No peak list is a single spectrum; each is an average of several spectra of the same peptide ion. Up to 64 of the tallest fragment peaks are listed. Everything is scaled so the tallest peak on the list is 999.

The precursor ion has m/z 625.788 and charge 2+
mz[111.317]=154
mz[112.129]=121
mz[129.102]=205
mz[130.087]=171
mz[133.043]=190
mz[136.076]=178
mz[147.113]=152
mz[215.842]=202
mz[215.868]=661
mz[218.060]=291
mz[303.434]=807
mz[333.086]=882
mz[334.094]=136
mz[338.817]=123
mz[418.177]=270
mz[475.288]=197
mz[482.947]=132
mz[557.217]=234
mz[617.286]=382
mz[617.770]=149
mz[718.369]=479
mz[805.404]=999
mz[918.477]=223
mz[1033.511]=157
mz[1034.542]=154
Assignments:
mz,ion
805.40,y8
333.09,b3
718.37,y7
218.06,b2
918.48,y9
129.10,y1-H2O
475.29,y4
133.04,a1
130.09,y1-NH3
1033.51,y10
147.11,y1
334.09,b3 M+1
Candidate: C[Carbamidomethyl]GDISGADAKEK (0.99)
Chemical formula: C49H83N15O21S; Matched intensity: 53%; From protein: Glutamate--cysteine ligase (gshA, P0A6W9); Species: Escherichia coli; Order not fixed by the main ion series: C1-G2, G6-D8, A9-E11

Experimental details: The sample derives from Escherichia coli. Peptides were fragmented with HCD.